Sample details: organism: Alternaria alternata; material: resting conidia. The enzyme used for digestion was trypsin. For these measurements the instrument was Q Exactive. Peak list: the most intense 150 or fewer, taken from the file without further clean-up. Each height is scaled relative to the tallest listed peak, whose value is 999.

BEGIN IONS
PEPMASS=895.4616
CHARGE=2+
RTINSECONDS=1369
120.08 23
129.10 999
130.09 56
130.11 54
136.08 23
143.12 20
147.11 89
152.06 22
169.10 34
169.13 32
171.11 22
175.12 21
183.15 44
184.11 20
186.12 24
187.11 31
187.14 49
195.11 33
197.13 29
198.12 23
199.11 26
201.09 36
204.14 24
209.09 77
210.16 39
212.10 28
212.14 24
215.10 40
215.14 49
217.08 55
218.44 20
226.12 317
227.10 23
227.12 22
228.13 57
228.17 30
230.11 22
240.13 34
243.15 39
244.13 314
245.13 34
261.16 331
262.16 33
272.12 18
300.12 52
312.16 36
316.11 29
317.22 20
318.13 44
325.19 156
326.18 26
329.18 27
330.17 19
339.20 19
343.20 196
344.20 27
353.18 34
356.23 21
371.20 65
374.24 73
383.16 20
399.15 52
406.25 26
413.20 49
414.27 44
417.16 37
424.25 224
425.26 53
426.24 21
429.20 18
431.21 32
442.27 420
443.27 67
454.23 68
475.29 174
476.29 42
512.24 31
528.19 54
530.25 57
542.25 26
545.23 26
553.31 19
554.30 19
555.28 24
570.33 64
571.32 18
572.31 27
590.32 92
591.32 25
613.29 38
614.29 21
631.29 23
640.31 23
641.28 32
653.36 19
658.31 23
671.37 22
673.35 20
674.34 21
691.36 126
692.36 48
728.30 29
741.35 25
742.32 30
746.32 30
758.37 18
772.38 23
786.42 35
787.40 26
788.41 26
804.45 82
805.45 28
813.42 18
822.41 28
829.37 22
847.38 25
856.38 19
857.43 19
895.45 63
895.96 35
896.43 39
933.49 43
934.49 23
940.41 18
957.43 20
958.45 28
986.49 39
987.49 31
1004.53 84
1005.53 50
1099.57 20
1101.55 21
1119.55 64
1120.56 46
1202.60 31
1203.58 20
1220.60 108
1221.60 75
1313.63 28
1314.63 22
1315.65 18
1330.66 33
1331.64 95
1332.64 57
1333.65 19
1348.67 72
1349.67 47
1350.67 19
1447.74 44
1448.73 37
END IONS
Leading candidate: VDKVQTDAELTDTINK
Confidence: 99%
Mods: none
Formula: C75H128N20O30
Calculated mass: 1788.9105 Da
Error: -1.0 ppm
Share of listed intensity explained: 72%
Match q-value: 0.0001
Protein match: NAD-specific glutamate dehydrogenase (AA0117_g5163, A0A177DJR7)
Position in protein: 471-486
Precursor neutral mass: 1788.909 Da
Matched peaks:
ion	m/z
y1-H2O+	129.10
y1-NH3+	130.09
y1-H2O+ M+1	130.11
y1+	147.11
a2+	187.11
internal LT-CO	187.14
internal LT-H2O	197.13
internal AE	201.09
internal QT-H2O	212.10
b2+	215.10
internal LT	215.14
internal TD	217.08
internal VQ	228.13
internal KV	228.17
internal QT	230.11
y2-H2O+	243.15
y2-NH3+	244.13
y2-NH3+ M+1	245.13
y2+	261.16
y2+ M+1	262.16
internal TDT-H2O	300.12
internal DAE	316.11
internal TDT	318.13
b3-H2O+	325.19
internal VQT	329.18
b3+	343.20
b3+ M+1	344.20
y3-H2O+	356.23
y3+	374.24
a4+	414.27
internal TDAE	417.16
b4-H2O+	424.25
b4-H2O+ M+1	425.26
internal DAEL	429.20
internal LTDT	431.21
b4+	442.27
b4+ M+1	443.27
y4+	475.29
y4+ M+1	476.29
b5-NH3+	553.31
b5+	570.33
y5-H2O+	572.31
y5+	590.32
y5+ M+1	591.32
b6-H2O+	653.36
b12++	658.31
b6+	671.37
y6-H2O+	673.35
y6-NH3+	674.34
y6+	691.36
y6+ M+1	692.36
y7-NH3+	787.40
y14++	788.41
y7+	804.45
y7+ M+1	805.45
b15-H2O++	813.42
b15++	822.41
b8+	857.43
y8+	933.49
y8+ M+1	934.49
b9+	986.49
b9+ M+1	987.49
y9+	1004.53
y9+ M+1	1005.53
b10+	1099.57
y10-H2O+	1101.55
y10+	1119.55
y10+ M+1	1120.56
y11-H2O+	1202.60
y11-NH3+	1203.58
y11+	1220.60
y11+ M+1	1221.60
y12-H2O+	1330.66
y12-NH3+	1331.64
y12-NH3+ M+1	1332.64
y12-NH3+ M+2	1333.65
y12+	1348.67
y12+ M+1	1349.67
y12+ M+2	1350.67
y13+	1447.74
y13+ M+1	1448.73